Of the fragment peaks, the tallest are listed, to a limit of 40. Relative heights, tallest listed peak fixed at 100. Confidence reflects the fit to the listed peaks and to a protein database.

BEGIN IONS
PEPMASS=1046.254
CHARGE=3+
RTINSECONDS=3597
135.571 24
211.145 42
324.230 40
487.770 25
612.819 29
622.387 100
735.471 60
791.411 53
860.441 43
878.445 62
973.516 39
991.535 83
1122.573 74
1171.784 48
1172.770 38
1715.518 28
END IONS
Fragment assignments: 211.145 [internal-PI] | 324.230 [internal-PIL] | 622.387 [y3] | 735.471 [y4] | 791.411 [b4] | 860.441 [b5-H2O] | 878.445 [b5] | 973.516 [b6-H2O] | 991.535 [b6] | 1122.573 [b7] | 1171.784 [y8]
Match: (+304.21)-EELDSLMTDETIANVPILILGNK(+304.21)
Confidence: very likely, 90%
Also possible: -
Elemental formula: C126[13C]14H236N28[15N]4O45S
Monoisotopic mass: 3135.7234 Da
Share of listed intensity explained: 82%
Cleavages seen: 7 of 22
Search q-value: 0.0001
Protein: Small COPII coat GTPase SAR1B (Sar1b, Q9CQC9)
Position in protein: 113-135
Neutral mass: 3135.740 Da
Stretches of unproven order: E1-D4, T8-V15, P16-I19, G21-K23

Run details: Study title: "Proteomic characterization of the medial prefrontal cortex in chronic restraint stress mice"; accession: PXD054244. Sample source (organism): Mus musculus. Conditions of this sample: material: medial prefrontal cortex. The enzyme used for digestion was trypsin. The peptides were measured on Orbitrap Fusion Lumos.